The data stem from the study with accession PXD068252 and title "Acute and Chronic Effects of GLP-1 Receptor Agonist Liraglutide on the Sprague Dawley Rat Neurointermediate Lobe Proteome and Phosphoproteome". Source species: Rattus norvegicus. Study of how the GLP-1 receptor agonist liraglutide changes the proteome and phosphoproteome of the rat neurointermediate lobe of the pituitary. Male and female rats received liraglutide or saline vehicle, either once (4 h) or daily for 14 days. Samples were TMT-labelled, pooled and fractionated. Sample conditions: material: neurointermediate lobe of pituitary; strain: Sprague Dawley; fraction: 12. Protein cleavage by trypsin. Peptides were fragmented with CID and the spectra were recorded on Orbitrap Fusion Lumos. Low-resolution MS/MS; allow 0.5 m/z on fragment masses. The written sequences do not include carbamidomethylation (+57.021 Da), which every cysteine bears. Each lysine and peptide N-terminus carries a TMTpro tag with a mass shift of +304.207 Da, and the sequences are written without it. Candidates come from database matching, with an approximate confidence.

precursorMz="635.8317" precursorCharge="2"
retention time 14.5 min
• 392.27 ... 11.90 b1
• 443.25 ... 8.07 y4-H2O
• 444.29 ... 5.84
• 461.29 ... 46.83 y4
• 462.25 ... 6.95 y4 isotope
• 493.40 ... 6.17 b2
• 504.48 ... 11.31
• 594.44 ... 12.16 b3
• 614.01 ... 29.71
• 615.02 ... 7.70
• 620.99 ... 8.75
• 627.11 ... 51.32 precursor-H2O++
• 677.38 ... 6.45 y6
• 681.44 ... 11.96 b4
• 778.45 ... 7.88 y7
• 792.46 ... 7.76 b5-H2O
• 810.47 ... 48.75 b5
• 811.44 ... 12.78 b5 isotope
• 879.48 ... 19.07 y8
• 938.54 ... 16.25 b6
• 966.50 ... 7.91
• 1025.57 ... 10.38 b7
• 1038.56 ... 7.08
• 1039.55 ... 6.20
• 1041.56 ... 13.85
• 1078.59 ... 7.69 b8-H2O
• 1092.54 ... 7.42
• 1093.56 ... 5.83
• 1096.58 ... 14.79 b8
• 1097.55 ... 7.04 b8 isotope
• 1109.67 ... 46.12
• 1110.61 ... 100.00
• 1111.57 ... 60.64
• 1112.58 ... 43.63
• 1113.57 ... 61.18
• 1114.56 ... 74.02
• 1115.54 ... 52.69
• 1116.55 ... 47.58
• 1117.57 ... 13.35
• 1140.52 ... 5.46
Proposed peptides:
- STTSEQSAR | 0.99
Mods: only the fixed ones
Elemental formula: C44[13C]7H88N14[15N]2O21
Calculated mass: 1269.6485 Da
Precursor mass error: +0.2 ppm
Cleavages seen: 8 of 8
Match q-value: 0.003
Measured neutral mass: 1269.649 Da
Order not fixed by the main ion series: none